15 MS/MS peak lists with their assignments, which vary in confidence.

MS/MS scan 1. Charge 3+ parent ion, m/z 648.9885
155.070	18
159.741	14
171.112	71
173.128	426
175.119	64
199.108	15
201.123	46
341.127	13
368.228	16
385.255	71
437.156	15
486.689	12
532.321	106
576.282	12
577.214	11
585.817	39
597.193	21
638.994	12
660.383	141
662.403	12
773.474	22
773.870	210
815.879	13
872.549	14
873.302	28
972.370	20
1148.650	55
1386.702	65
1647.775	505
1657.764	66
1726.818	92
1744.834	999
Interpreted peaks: 1744.83 is y14; 1647.78 is y13; 173.13 is a2; 773.87 is y12++; 660.38 is y5; 532.32 is y4; 1726.82 is y14-H2O; 171.11 is internal PT-CO; 385.26 is y3; 1657.76 is b14; 1386.70 is y11; 175.12 is y1; 1148.65 is y9; 201.12 is b2; 773.47 is y6; 597.19 is internal PTC[Carbamidomethyl]TD[Cation:Na]; 368.23 is y3-NH3; 199.11 is internal PT; 872.55 is y7; 815.88 is y13-NH3++
First choice: SIPTC[Carbamidomethyl]TDFEVIQFPLR with a sodium ion in place of a proton (+21.982 Da) (unlocalised) 0.90

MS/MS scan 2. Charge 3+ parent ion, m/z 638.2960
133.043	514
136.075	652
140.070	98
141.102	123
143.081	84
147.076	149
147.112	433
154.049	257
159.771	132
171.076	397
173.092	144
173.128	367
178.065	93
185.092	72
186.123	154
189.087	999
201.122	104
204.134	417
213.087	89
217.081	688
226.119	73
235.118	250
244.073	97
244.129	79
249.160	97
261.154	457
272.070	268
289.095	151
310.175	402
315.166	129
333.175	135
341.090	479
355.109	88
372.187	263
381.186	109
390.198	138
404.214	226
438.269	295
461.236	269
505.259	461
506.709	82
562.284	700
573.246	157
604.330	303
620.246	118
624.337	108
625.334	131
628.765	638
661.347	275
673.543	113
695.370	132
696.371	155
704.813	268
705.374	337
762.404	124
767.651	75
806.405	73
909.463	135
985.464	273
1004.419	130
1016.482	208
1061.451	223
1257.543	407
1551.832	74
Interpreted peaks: 189.09 is a2; 217.08 is b2; 505.26 is y5; 147.11 is y1; 204.13 is y2; 705.37 is y7; 604.33 is y6; 704.81 is b12++; 404.21 is y4; 1061.45 is b9; 186.12 is y2-H2O; 333.18 is y3; 909.46 is y9; 1004.42 is b8; 315.17 is y3-H2O; 244.13 is y5-H2O++
First choice: SEETK[Carbamidomethyl]ENEGFTVTAEGK 0.30; alternatively SEETKENE[Carbamidomethyl]GFTVTAEGK 0.15; alternatively SEETKE[Carbamidomethyl]NEGFTVTAEGK 0.15; alternatively SEE[Carbamidomethyl]TKENEGFTVTAEGK 0.10; alternatively another sequence or form 0.30

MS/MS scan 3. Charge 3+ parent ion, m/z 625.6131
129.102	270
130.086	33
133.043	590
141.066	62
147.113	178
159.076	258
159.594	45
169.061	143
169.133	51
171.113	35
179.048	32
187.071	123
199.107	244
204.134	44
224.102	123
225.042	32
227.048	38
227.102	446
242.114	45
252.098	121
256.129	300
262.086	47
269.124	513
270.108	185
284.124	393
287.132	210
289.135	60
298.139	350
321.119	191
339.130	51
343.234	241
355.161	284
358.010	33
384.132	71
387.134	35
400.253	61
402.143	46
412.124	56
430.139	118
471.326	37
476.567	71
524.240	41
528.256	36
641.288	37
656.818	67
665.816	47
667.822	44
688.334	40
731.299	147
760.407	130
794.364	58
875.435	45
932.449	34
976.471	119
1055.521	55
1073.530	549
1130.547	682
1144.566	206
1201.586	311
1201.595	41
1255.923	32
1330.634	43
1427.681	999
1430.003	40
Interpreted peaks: 1427.68 is y12; 133.04 is imm. C(cam); 1073.53 is y9; 355.16 is internal PE[Carbamidomethyl]A; 129.10 is y1-H2O; 159.08 is a2; 343.23 is y3; 1144.57 is y10; 270.11 is b3-H2O; 147.11 is y1; 731.30 is internal PTDEC[Carbamidomethyl]K; 169.06 is b2-H2O; 760.41 is y6; 187.07 is b2; 976.47 is y8; 430.14 is b4-H2O; 656.82 is y11-H2O++; 794.36 is y13++; 1055.52 is y9-H2O; 665.82 is y11++; 875.44 is y7; 1330.63 is y11; 471.33 is y4; 528.26 is y9-H2O++; 130.09 is y1-NH3
First choice: EGTC[Carbamidomethyl]PE[Carbamidomethyl]APTDEC[Carbamidomethyl]KPVK 0.75; alternatively another sequence or form 0.25

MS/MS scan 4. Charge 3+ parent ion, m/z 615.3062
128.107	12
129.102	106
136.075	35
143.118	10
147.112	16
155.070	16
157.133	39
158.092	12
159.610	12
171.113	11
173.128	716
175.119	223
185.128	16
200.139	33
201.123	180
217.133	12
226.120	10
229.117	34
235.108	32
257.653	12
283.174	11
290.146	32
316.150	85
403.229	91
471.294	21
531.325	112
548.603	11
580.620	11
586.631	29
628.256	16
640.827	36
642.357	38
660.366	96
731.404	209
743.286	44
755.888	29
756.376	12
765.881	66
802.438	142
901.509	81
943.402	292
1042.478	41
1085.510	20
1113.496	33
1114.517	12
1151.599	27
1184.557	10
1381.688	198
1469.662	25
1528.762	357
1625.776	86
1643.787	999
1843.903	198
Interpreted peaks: 1643.79 is y14; 173.13 is a2; 1528.76 is y13; 943.40 is b8; 175.12 is y1; 731.40 is y6; 1381.69 is y12; 1843.90 is precursor; 201.12 is b2; 802.44 is y7; 531.33 is y4; 660.37 is y5; 403.23 is y3; 1625.78 is y14-H2O; 316.15 is b3; 901.51 is y8; 1042.48 is b9; 642.36 is y5-H2O; 640.83 is y11++; 229.12 is internal LD; 290.15 is y2; 1151.60 is y10; 756.38 is y13-NH3++; 257.65 is y4-NH3++; 158.09 is y1-NH3; 171.11 is internal VA; 548.60 is y14+++; 143.12 is internal VA-CO
First choice: SLDFTELDVAAEKIDR and a sodium ion in place of a proton (+21.982 Da), position not fixed by the fragments 0.90

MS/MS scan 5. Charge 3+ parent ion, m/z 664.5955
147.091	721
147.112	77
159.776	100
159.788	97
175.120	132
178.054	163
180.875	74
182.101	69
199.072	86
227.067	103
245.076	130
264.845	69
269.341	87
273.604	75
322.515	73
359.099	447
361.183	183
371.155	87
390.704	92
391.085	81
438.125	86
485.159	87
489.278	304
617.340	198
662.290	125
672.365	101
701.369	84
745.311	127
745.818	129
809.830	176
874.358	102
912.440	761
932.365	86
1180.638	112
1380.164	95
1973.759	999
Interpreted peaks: 489.28 is y4; 617.34 is y5; 361.18 is y3; 809.83 is y13++; 175.12 is y1; 245.08 is b2; 745.82 is y12++ 13C; 745.31 is y12++; 227.07 is b2-H2O; 874.36 is y14++; 390.70 is y6++; 485.16 is b4-H2O
First choice: EDEEEEEGENYQKGER plus a sodium ion in place of a proton (+21.982 Da), site not determined 0.90

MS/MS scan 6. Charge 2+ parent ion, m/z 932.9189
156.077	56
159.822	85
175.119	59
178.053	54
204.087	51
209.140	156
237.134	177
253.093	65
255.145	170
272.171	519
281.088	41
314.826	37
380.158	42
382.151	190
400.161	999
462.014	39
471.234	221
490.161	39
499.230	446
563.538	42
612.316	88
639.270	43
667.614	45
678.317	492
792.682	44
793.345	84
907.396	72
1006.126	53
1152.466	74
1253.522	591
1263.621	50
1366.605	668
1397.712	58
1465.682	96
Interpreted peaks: 400.16 is b3; 1366.61 is y11; 1253.52 is y10; 272.17 is y2; 678.32 is y5; 499.23 is b4; 471.23 is a4; 382.15 is b3-H2O; 237.13 is internal HV; 255.15 is y2-NH3; 209.14 is internal HV-CO; 1465.68 is y12; 612.32 is b5; 793.35 is y6; 1152.47 is y9; 907.40 is y7; 253.09 is internal DH; 175.12 is y1
First choice: FDHVITNMNN[Deamidated]NYEPR 0.95

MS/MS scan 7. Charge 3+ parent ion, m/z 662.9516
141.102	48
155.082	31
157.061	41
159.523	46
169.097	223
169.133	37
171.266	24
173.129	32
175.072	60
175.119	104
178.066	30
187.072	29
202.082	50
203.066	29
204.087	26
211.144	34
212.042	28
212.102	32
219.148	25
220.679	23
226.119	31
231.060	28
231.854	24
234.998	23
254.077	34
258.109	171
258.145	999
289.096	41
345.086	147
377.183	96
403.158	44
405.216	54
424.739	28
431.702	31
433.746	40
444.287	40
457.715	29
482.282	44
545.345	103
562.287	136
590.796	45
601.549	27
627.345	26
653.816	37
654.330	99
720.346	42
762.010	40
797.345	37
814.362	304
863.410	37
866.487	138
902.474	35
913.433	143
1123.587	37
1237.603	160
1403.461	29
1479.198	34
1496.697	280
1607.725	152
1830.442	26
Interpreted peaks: 814.36 is y6; 1496.70 is y14; 1237.60 is y11; 1607.73 is y15-NH3; 345.09 is b3-H2O; 913.43 is y7; 562.29 is y9++; 175.12 is y1; 654.33 is y5; 175.07 is a2; 202.08 is internal SGG; 590.80 is y10++; 482.28 is y3; 720.35 is y13++; 797.35 is y6-NH3; 653.82 is y12-H2O++; 212.10 is internal GGP; 203.07 is b2
First choice: DSC[Carbamidomethyl]QGDSGGPLVC[Carbamidomethyl]GDH[Carbamidomethyl]LR 0.70; alternatively another sequence or form 0.30

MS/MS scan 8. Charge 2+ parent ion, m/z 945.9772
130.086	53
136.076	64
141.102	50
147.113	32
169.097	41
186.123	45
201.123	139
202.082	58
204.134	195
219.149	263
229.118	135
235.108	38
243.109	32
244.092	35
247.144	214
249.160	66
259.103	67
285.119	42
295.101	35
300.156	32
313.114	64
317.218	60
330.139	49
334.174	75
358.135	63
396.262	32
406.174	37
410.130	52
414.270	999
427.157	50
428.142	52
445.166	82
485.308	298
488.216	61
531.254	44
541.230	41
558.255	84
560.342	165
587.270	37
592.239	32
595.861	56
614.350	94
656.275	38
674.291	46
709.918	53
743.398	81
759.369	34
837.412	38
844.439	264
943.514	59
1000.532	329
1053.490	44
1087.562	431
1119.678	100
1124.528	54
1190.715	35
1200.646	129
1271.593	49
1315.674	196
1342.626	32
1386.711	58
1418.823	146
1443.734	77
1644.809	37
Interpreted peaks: no assignments
First choice: unidentified

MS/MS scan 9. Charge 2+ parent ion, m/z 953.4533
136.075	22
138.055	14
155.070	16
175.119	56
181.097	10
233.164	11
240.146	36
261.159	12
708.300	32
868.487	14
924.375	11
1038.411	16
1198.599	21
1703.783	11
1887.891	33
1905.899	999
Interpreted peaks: 1905.90 is precursor; 175.12 is y1; 708.30 is b5; 136.08 is imm. Y; 1198.60 is y11; 1038.41 is b8; 868.49 is y8; 261.16 is b2; 924.38 is b7; 233.16 is a2
First choice: IFFYDSENPPASEVLR + a sodium ion in place of a proton (+21.982 Da) (site open) 0.40; alternatively another sequence or form 0.60

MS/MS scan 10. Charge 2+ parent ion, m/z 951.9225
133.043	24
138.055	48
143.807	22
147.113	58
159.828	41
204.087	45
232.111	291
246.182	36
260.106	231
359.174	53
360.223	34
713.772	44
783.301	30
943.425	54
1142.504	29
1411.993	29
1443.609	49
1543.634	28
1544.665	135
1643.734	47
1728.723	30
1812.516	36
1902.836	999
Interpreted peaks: 1902.84 is precursor; 232.11 is a2; 260.11 is b2; 1544.67 is y15; 147.11 is y1; 359.17 is b3; 1443.61 is y14; 1643.73 is y16; 246.18 is y2; 360.22 is y3; 783.30 is b7; 1543.63 is b15; 133.04 is a1
First choice: C[Carbamidomethyl]VVTGEDGSESEATVNVK and a sodium ion in place of a proton (+21.982 Da), position not fixed by the fragments 0.40; alternatively another sequence or form 0.60

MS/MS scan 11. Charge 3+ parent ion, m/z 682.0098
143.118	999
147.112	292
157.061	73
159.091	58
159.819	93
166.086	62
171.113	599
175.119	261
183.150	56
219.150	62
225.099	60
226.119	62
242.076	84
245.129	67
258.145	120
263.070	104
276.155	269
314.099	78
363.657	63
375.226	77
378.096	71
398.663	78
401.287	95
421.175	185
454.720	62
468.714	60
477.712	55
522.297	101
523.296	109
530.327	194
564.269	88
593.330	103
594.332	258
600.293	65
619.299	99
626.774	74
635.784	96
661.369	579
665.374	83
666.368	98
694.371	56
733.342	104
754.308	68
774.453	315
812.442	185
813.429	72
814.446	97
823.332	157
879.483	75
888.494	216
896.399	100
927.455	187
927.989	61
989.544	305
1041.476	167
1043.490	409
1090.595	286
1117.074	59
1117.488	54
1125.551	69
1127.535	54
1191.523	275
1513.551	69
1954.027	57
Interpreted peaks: 661.37 is y5; 774.45 is y6; 989.54 is y8; 1090.60 is y9; 175.12 is y1; 888.49 is y7; 530.33 is y4; 421.18 is b7++; 823.33 is b7-H2O; 593.33 is y10-H2O++; 635.78 is b11++; 401.29 is y3; 626.77 is b11-H2O++; 754.31 is b6; 468.71 is b8-H2O++; 477.71 is b8++
First choice: NNK[Carboxymethyl]DSHSLTTNIMEILR 0.65; alternatively another sequence or form 0.35

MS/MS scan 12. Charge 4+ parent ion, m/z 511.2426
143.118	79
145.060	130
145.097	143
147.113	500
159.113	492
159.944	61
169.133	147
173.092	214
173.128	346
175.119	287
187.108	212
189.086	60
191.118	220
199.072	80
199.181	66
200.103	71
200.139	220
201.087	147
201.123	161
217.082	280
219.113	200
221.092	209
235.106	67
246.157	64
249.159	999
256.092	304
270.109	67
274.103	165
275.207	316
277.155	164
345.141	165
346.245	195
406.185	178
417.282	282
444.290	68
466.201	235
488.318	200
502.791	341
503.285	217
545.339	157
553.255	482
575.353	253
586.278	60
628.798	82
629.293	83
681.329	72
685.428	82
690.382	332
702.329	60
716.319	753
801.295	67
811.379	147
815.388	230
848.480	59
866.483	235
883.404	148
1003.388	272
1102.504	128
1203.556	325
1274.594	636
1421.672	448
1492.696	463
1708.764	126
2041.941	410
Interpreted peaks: 249.16 is a2; 1274.59 is y12; 147.11 is y1; 1492.70 is y14; 1421.67 is y13; 2041.94 is precursor; 690.38 is y7; 1203.56 is y11; 275.21 is y2; 256.09 is internal GSE-H2O; 417.28 is y4; 217.08 is internal SE; 575.35 is y6; 200.14 is internal AK; 191.12 is internal AF-CO; 173.09 is internal AT; 221.09 is internal YG; 488.32 is y5; 219.11 is internal AF; 346.25 is y3; 345.14 is internal GSEA; 274.10 is internal GSE; 277.16 is b2; 883.40 is y17++; 811.38 is y15++; 201.09 is internal EA; 145.10 is internal AT-CO; 145.06 is internal GS; 1102.50 is y10; 1708.76 is y16; 629.29 is y12-NH3++; 628.80 is y12-H2O++; 199.07 is internal SE-H2O; 189.09 is internal SE-CO; 702.33 is y13-H2O++
First choice: LYGSEAFATDFQDSAAAKK, carrying a sodium ion in place of a proton (+21.982 Da) at an undetermined site 0.90

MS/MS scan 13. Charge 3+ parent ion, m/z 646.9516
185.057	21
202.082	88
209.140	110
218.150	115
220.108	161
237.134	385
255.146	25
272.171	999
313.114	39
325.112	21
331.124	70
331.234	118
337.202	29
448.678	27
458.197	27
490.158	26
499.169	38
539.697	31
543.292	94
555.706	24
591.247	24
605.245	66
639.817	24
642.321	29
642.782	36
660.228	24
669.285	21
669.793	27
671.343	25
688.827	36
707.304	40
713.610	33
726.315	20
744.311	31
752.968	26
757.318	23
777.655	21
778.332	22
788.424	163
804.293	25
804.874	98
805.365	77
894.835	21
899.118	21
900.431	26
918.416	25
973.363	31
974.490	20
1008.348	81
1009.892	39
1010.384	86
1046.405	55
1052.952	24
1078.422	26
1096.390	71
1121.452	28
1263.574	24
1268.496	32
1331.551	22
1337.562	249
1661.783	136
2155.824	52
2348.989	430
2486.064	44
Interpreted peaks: 272.17 is y2; 804.87 is y14++; 543.29 is y5; 202.08 is b2; 1008.35 is b9; 331.12 is b3; 313.11 is b3-H2O; 1268.50 is b11; 1121.45 is b10; 804.29 is b7-H2O; 255.15 is y2-NH3; 671.34 is y6; 185.06 is b2-NH3
First choice: NSEPQDEGELFQGVDPR and a sodium ion in place of a proton (+21.982 Da), position not fixed by the fragments 0.40; alternatively another sequence or form 0.60

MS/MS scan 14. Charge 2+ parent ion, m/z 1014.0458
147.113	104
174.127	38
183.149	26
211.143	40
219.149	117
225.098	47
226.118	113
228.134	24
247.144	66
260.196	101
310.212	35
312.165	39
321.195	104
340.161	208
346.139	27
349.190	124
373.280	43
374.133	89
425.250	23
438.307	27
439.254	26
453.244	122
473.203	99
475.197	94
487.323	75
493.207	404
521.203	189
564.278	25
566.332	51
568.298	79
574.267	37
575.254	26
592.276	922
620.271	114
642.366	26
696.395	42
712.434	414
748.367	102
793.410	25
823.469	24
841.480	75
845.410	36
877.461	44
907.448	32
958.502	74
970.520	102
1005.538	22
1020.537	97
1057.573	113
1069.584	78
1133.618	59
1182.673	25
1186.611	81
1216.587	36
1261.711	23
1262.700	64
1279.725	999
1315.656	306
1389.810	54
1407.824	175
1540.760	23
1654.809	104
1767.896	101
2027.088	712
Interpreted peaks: 1279.73 is y11; 592.28 is a5; 2027.09 is precursor; 712.43 is y6; 1315.66 is b11; 340.16 is internal PQN; 521.20 is internal FD[Dehydrated]EF; 1407.82 is y12; 453.24 is internal PQNL; 219.15 is a2; 620.27 is b5; 226.12 is internal PQ; 1057.57 is b9; 147.11 is y1; 1654.81 is b14; 970.52 is y8; 748.37 is b6; 1767.90 is b15; 260.20 is y2; 473.20 is b4; 374.13 is internal FD[Dehydrated]E; 1186.61 is b10; 568.30 is internal PLVEE; 1069.58 is y9; 841.48 is y7; 487.32 is y4; 958.50 is b8; 247.14 is b2; 1262.70 is y11-NH3; 1389.81 is y12-H2O; 566.33 is internal PQNLI; 373.28 is y3; 211.14 is internal PL; 845.41 is b7; 310.21 is internal PLV; 438.31 is internal KPLV; 439.25 is internal PLVE; 183.15 is internal PL-CO; 1182.67 is y10; 228.13 is internal NL; 823.47 is y7-H2O; 1540.76 is b13; 1261.71 is y11-H2O; 1005.54 is precursor-NH3++
First choice: VFD[Dehydrated]EFKPLVEEPQNLIK 0.65; alternatively VFDE[Dehydrated]FKPLVEEPQNLIK 0.20

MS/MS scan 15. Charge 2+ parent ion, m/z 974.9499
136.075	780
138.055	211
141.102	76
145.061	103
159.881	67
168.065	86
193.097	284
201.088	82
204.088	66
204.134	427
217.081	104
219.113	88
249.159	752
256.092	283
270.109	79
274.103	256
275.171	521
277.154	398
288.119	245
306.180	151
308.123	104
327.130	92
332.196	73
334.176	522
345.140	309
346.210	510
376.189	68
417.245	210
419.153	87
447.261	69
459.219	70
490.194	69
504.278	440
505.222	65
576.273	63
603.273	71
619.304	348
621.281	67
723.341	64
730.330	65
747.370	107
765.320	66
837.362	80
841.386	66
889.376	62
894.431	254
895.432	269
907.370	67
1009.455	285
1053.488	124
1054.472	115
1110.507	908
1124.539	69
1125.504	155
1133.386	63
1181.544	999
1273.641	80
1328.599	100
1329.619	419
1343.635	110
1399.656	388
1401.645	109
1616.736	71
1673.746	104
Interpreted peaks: no assignments
First choice: no reliable match

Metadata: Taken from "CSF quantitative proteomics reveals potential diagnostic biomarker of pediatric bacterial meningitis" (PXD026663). organism=Homo sapiens. Label-free proteomics of cerebrospinal fluid from children with bacterial meningitis, viral meningitis and non-infected hospital controls. The aim is to find proteins that distinguish bacterial meningitis from the other groups as diagnostic biomarkers. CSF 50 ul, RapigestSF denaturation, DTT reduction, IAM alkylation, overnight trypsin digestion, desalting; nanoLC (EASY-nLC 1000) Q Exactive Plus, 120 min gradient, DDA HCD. Digestion protease: trypsin. Charge deconvolution was applied to those fragments whose charge was readable.